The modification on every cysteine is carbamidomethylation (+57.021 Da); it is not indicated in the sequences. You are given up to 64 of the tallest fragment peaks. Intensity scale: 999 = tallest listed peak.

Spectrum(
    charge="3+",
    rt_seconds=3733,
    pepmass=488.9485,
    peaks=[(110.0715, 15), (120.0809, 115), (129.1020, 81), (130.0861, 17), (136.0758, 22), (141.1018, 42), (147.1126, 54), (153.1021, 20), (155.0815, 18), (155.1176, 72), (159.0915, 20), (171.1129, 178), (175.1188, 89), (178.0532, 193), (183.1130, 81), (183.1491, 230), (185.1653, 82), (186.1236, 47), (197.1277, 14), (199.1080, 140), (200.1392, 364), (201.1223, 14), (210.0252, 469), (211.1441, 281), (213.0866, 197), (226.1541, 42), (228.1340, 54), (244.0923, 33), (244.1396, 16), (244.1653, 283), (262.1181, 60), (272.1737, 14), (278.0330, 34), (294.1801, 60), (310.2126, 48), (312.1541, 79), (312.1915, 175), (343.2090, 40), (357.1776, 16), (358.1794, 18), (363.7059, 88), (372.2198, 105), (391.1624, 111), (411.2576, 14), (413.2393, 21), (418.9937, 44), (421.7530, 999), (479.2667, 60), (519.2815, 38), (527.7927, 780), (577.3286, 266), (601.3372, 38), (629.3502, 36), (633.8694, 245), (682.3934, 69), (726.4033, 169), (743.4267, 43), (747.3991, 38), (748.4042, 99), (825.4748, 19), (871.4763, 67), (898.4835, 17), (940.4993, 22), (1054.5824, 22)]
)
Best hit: TPLVPDVPFRAPR
Probability: 99%
Matched intensity: 64%
Bond coverage: 10 of 12
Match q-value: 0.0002
Organism: Dreissena polymorpha
Precursor neutral mass: 1463.824 Da
Residues whose order the peaks leave open: P8-R10
Fragment ions:
120.0809  imm F
171.1129  a2
175.1188  y1
183.1491  PL-CO internal
197.1277  VP internal
199.1080  b2
211.1441  PL internal
213.0866  PD internal
272.1737  y2
294.1801  b3-H2O
310.2126  PLV internal
312.1541  VPD internal
312.1915  b3
343.2090  y3
363.7059  y6-NH3++
372.2198  y6++
411.2576  b4
413.2393  y7-NH3++
421.7530  y7++
479.2667  y8++
519.2815  y9-NH3++
527.7927  y9++
577.3286  y10++
629.3502  y5-NH3
633.8694  y11++
682.3934  y12++
726.4033  y6-NH3
743.4267  y6
825.4748  y7-NH3
940.4993  y8-NH3
1054.5824  y9

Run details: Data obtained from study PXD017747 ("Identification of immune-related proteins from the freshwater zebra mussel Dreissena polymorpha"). The analysed material came from Dreissena polymorpha. The protease here was trypsin. The mass spectrometer used for acquisition was Q Exactive HF.